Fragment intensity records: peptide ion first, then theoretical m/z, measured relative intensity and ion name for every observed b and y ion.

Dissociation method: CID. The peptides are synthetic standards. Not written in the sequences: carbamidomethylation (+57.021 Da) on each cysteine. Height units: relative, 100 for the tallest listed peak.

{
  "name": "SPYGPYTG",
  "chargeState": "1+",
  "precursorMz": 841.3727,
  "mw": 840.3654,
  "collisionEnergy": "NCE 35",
  "ions": [[340.150, 10.7, "y3"], [348.155, 13.3, "b3"], [405.177, 6.7, "b4"], [437.203, 80.0, "y4"], [494.225, 100.0, "y5"], [502.230, 2.7, "b5"], [657.288, 73.3, "y6"], [665.293, 74.7, "b6"], [754.341, 40.0, "y7"], [766.341, 66.7, "b7"]]
}

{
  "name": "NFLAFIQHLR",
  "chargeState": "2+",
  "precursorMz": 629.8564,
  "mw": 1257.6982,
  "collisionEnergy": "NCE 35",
  "ions": [[262.119, 24.0, "b2"], [288.203, 10.0, "y2"], [333.706, 3.0, "y5++"], [375.203, 59.0, "b3"], [407.240, 7.0, "y6++"], [425.262, 27.0, "y3"], [442.759, 9.0, "y7++"], [446.240, 18.0, "b4"], [499.301, 63.0, "y8++"], [542.801, 1.0, "b9++"], [553.320, 48.0, "y4"], [572.835, 19.0, "y9++"], [593.308, 14.0, "b5"], [666.405, 44.0, "y5"], [706.392, 10.0, "b6"], [813.473, 89.0, "y6"], [834.451, 3.0, "b7"], [884.510, 100.0, "y7"], [971.510, 11.0, "b8"], [997.594, 42.0, "y8"], [1084.594, 13.0, "b9"]]
}

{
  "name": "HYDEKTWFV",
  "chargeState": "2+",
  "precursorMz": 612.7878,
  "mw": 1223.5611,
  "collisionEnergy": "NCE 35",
  "ions": [[265.155, 22.0, "y2"], [273.103, 20.0, "b4++"], [301.130, 41.0, "b2"], [387.674, 3.0, "b6++"], [405.213, 1.0, "y6++"], [416.156, 19.0, "b3"], [451.234, 8.0, "y3"], [480.714, 22.0, "b7++"], [545.199, 100.0, "b4"], [552.282, 3.0, "y4"], [554.248, 80.0, "b8++"], [673.294, 25.0, "b5"], [680.377, 5.0, "y5"], [774.342, 10.0, "b6"], [809.419, 15.0, "y6"], [924.446, 57.0, "y7"], [960.421, 29.0, "b7"], [1087.510, 33.0, "y8"], [1107.489, 2.0, "b8"]]
}

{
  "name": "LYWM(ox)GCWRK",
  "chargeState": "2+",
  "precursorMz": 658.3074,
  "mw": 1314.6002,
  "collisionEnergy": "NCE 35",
  "ions": [[277.155, 8.0, "b2"], [303.214, 5.0, "y2"], [353.676, 2.0, "y5++"], [427.194, 4.0, "y6++"], [463.234, 10.0, "b3"], [489.293, 8.0, "y3"], [520.234, 100.0, "y7++"], [585.255, 8.0, "b8++"], [601.765, 41.0, "y8++"], [610.269, 10.0, "b4"], [649.324, 43.0, "y4"], [706.345, 40.0, "y5"], [853.381, 26.0, "y6"], [1039.460, 25.0, "y7"], [1169.502, 6.0, "b8"]]
}

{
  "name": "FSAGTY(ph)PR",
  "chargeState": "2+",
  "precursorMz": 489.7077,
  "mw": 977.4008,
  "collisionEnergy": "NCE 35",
  "ions": [[175.119, 1.0, "y1"], [235.108, 34.0, "b2"], [272.172, 17.0, "y2"], [306.145, 4.0, "b3"], [308.628, 1.0, "y4++"], [337.139, 2.0, "y5++"], [363.166, 30.0, "b4"], [372.657, 40.0, "y6++"], [416.173, 10.0, "y7++"], [464.214, 10.0, "b5"], [515.201, 17.0, "y3"], [616.249, 19.0, "y4"], [673.271, 64.0, "y5"], [707.244, 6.0, "b6"], [744.308, 100.0, "y6"], [831.340, 14.0, "y7"]]
}

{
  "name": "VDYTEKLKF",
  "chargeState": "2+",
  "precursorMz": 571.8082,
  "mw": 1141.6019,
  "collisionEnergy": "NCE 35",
  "ions": [[166.086, 5.0, "y1"], [215.103, 13.0, "b2"], [268.184, 1.0, "y4++"], [294.181, 11.0, "y2"], [368.679, 1.0, "b6++"], [378.166, 7.0, "b3"], [383.229, 2.0, "y6++"], [407.265, 9.0, "y3"], [425.221, 4.0, "b7++"], [464.761, 100.0, "y7++"], [479.214, 13.0, "b4"], [489.269, 27.0, "b8++"], [522.274, 35.0, "y8++"], [535.360, 16.0, "y4"], [608.256, 6.0, "b5"], [664.403, 16.0, "y5"], [736.351, 5.0, "b6"], [765.451, 28.0, "y6"], [849.435, 32.0, "b7"], [928.514, 25.0, "y7"], [977.530, 14.0, "b8"], [1043.541, 7.0, "y8"]]
}

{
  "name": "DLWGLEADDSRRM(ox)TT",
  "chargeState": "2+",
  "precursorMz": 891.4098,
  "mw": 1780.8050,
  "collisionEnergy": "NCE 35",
  "ions": [[415.198, 2.0, "b3"], [441.709, 5.0, "y7++"], [472.219, 8.0, "b4"], [524.250, 2.0, "y4"], [534.741, 6.0, "y9++"], [585.303, 8.0, "b5"], [599.262, 2.0, "y10++"], [655.804, 2.0, "y11++"], [680.351, 1.0, "y5"], [684.315, 4.0, "y12++"], [707.839, 5.0, "b12++"], [714.346, 7.0, "b6"], [767.383, 23.0, "y6"], [777.354, 9.0, "y13++"], [781.357, 4.0, "b13++"], [785.383, 8.0, "b7"], [831.881, 5.0, "b14++"], [833.896, 100.0, "y14++"], [882.410, 21.0, "y7"], [900.410, 5.0, "b8"], [997.437, 2.0, "y8"], [1015.437, 6.0, "b9"], [1068.474, 3.0, "y9"], [1258.570, 3.0, "b11"]]
}

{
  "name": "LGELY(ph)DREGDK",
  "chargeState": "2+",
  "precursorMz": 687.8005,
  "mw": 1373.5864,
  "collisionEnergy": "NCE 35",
  "ions": [[262.140, 3.0, "y2"], [300.155, 26.0, "b3"], [319.161, 15.0, "y3"], [413.239, 10.0, "b4"], [448.204, 6.0, "y4"], [481.684, 5.0, "y7++"], [528.724, 1.0, "b8++"], [538.226, 59.0, "y8++"], [557.234, 2.0, "b9++"], [602.748, 18.0, "y9++"], [604.305, 56.0, "y5"], [614.748, 9.0, "b10++"], [631.258, 100.0, "y10++"], [656.269, 16.0, "b5"], [719.332, 38.0, "y6"], [771.296, 32.0, "b6"], [927.397, 10.0, "b7"], [962.362, 65.0, "y7"], [1056.440, 23.0, "b8"], [1075.446, 25.0, "y8"], [1113.461, 7.0, "b9"], [1228.488, 42.0, "b10"], [1261.510, 4.0, "y10"]]
}

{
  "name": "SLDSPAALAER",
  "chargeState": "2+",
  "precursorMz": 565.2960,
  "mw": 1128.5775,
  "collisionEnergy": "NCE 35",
  "ions": [[175.119, 2.0, "y1"], [201.123, 21.0, "b2"], [304.162, 9.0, "y2"], [316.150, 18.0, "b3"], [364.208, 8.0, "y7++"], [375.199, 34.0, "y3"], [403.182, 40.0, "b4"], [407.725, 4.0, "y8++"], [465.238, 5.0, "y9++"], [488.283, 19.0, "y4"], [500.235, 3.0, "b5"], [521.780, 1.0, "y10++"], [559.320, 10.0, "y5"], [630.357, 6.0, "y6"], [642.309, 8.0, "b7"], [727.410, 100.0, "y7"], [755.393, 16.0, "b8"], [814.442, 37.0, "y8"], [826.430, 5.0, "b9"], [929.469, 97.0, "y9"], [955.473, 3.0, "b10"]]
}

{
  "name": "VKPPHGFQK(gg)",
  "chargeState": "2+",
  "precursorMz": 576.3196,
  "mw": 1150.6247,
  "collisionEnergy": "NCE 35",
  "ions": [[228.171, 16.0, "b2"], [261.156, 5.0, "y1"], [389.214, 2.0, "y2"], [462.738, 31.0, "y7++"], [526.785, 11.0, "y8++"], [536.283, 5.0, "y3"], [559.335, 5.0, "b5"], [593.304, 3.0, "y4"], [616.357, 1.0, "b6"], [730.363, 3.0, "y5"], [763.425, 2.0, "b7"], [827.416, 2.0, "y6"], [891.484, 6.0, "b8"], [924.469, 100.0, "y7"]]
}

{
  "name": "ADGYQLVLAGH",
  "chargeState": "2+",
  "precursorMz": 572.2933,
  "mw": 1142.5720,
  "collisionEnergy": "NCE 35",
  "ions": [[187.071, 3.0, "b2"], [213.098, 18.0, "y2"], [244.093, 5.0, "b3"], [284.135, 37.0, "y3"], [305.190, 2.0, "y6++"], [369.219, 4.0, "y7++"], [397.219, 100.0, "y4"], [407.156, 15.0, "b4"], [450.751, 14.0, "y8++"], [479.261, 7.0, "y9++"], [496.288, 79.0, "y5"], [535.215, 24.0, "b5"], [536.775, 12.0, "y10++"], [609.372, 76.0, "y6"], [648.299, 23.0, "b6"], [737.430, 75.0, "y7"], [747.367, 43.0, "b7"], [860.451, 24.0, "b8"], [900.494, 8.0, "y8"], [931.488, 13.0, "b9"], [957.515, 24.0, "y9"], [988.510, 13.0, "b10"]]
}

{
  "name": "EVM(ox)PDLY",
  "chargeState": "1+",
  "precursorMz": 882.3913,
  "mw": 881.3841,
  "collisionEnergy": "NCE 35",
  "ions": [[295.165, 3.0, "y2"], [376.154, 7.0, "b3"], [473.206, 4.0, "b4"], [507.245, 74.0, "y4"], [588.233, 2.0, "b5"], [654.280, 22.0, "y5"], [701.317, 100.0, "b6"]]
}